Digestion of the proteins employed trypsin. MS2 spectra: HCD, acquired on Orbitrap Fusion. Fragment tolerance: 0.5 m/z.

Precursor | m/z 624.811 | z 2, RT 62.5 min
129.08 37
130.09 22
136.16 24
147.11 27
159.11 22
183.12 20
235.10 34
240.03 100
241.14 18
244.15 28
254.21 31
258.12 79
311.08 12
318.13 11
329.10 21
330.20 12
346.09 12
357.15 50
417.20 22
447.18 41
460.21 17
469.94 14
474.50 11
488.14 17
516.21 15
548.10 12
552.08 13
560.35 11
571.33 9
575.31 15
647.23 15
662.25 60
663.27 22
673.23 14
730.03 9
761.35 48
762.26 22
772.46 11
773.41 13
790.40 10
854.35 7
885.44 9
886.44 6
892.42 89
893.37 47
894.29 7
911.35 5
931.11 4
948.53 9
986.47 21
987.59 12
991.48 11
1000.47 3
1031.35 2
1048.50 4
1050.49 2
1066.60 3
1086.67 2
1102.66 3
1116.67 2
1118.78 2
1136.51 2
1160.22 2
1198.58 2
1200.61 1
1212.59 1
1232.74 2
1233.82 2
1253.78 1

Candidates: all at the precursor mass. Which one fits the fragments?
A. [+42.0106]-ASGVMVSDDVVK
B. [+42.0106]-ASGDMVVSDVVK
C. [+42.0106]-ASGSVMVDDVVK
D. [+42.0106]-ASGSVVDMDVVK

[+42.0106]-ASGVMVSDDVVK, choice A. Count of matched b and y ions: 13 for A, 6 for B, 7 for C and 6 for D.

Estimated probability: 99%
Annotation:
- 129.08: y1-H2O
- 147.11: y1
- 183.12: b2-H2O
- 240.03: b3-H2O
- 258.12: b3
- 329.10: a4
- 357.15: b4
- 447.18: y8^2
- 460.21: y4
- 488.14: b5
- 575.31: y5
- 662.25: y6
- 663.27: y6 isotope
- 761.35: y7
- 762.26: y7 isotope
- 892.42: y8
- 893.37: y8 isotope
- 991.48: y9
- 1031.35: y10-NH3
- 1048.50: y10
- 1102.66: b11